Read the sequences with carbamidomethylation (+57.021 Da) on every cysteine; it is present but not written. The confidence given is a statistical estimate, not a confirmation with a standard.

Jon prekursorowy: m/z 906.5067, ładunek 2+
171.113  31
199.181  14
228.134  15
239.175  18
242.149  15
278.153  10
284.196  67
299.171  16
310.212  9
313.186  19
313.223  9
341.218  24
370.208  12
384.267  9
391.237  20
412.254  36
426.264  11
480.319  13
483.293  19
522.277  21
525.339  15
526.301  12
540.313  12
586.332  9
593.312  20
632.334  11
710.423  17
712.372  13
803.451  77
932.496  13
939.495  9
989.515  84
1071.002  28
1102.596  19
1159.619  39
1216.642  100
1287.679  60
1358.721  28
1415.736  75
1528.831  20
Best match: VAILGAAGGIGQ(deam)PLAMLMK
Est. probability: 0.99
Calculated mass: 1811.0049 Da | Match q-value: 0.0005 | Precursor neutral mass: 1810.999 Da | Order not shown by the fragments: V1-A2, P13-L14, M18-K19
Matched peaks: 171.113 b2, 228.134 internal GGI, 242.149 internal LGA, 278.153 y2, 284.196 b3, 299.171 internal AGGI, 313.186 internal LGAA, 391.237 y3, 522.277 y4, 525.339 b6, 593.312 y5, 710.423 b9, 803.451 y7, 932.496 y8, 989.515 y9, 1102.596 y10, 1159.619 y11, 1216.642 y12, 1287.679 y13, 1358.721 y14, 1415.736 y15, 1528.831 y16

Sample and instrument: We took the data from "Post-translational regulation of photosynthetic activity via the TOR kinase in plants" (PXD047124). organism=Nicotiana benthamiana. Conditions of this sample: material: leaf; treatment: vehicle (DMSO). Protease used: trypsin. Fragment spectra were generated by HCD and measured on Q Exactive.